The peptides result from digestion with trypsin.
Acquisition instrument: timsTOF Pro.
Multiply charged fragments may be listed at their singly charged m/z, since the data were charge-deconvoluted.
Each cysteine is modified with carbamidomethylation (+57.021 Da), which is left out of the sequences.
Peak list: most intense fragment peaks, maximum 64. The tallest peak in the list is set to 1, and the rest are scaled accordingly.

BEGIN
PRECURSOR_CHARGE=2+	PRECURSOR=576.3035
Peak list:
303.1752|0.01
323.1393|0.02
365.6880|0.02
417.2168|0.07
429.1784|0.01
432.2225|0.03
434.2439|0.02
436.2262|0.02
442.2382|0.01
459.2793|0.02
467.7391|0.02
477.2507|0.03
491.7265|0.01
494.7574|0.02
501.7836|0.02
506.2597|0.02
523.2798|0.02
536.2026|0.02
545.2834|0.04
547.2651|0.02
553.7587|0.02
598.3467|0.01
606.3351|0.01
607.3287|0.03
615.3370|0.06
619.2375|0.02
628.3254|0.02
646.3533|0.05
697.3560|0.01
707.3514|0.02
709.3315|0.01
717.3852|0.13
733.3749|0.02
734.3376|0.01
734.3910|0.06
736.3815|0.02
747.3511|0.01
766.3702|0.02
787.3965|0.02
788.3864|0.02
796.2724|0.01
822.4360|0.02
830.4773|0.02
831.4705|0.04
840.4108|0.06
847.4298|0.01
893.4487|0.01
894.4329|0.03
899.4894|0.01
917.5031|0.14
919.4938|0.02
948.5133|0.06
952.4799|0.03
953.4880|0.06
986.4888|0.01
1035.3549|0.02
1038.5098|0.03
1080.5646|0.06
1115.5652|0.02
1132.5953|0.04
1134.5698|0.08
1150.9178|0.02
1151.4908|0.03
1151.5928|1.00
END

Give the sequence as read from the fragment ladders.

For the precursor at m/z 576.3035 in charge state 2+, the neutral mass is 1150.592 Da.

y series read C-terminus first; origin at water plus a proton (19.018):
y2 303.1752: +284.1574 = a gap (could be Q + R, in either order)
y3 432.2225: +129.0473 = E
y ion 646.3533: +214.1308 = a gap (could be L/I + T, in either order)
y ion 717.3852: +71.0319 = A
y ion 830.4773: +113.0921 = L/I
y ion 917.5031: +87.0258 = S
y ion 1080.5646: +163.0615 = Y
Delta (MH+ - last y): 71.04 = A

From these steps alone: AYSLA<gap 214.1308>E<gap 284.1574>. Read L as L or I.

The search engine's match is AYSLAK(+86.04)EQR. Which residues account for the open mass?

214.1308 = K(+86.04) (calculated 214.132)
284.1574 = QR (calculated 284.160)
Its calculated mass is 1150.598 Da, and the precursor gives 1150.592.

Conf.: 90%
Peak identities: 303.1752 -> y2; 417.2168 -> b4-H2O; 432.2225 -> y3; 506.2597 -> b5; 646.3533 -> y4; 717.3852 -> y5; 830.4773 -> y6; 899.4894 -> y7-H2O; 917.5031 -> y7; 1080.5646 -> y8